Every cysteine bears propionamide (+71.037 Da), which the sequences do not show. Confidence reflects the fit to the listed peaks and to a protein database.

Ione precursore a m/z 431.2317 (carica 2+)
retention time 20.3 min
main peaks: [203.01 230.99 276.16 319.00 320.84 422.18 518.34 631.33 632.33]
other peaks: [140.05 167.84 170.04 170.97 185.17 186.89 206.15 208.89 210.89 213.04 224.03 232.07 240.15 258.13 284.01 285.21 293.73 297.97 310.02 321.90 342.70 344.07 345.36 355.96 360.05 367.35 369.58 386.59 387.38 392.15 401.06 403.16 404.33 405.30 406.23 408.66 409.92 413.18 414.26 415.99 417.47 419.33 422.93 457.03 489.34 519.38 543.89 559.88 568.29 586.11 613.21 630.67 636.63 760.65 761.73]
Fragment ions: y(2) +EK = 276.16; y(3) +E = 405.30; y(4) +L = 518.34; y(5) +L = 631.33; b(2) +TE = 230.99; b(3) +L = 344.07; b(4) +L = 457.03; b(5) +E = 586.11; y(2)-H2O = 258.13; b(5)-H2O = 568.29; a(2) = 203.01; p-H2O(2+) = 422.18; y(3) isotope = 406.23; y(4) isotope = 519.38; y(5) isotope = 632.33
Potential peptides:
  TELLEEK (prob. 0.99)
Modified residues: none | Elemental formula: C37H64N8O15 | Theoretical neutral mass: 860.4491 Da | Precursor mass error: -0.3 ppm | Share of listed intensity explained: 59% | Bonds covered: 4 of 6 | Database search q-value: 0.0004

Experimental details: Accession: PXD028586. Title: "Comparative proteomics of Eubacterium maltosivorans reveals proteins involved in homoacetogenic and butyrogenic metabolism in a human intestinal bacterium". Taxonomy: Eubacterium maltosivorans. Sample details: material: cells; time: late exponential phase. Digest: trypsin. These are CID spectra acquired on LTQ Orbitrap. Fragment tolerance: 0.5 m/z.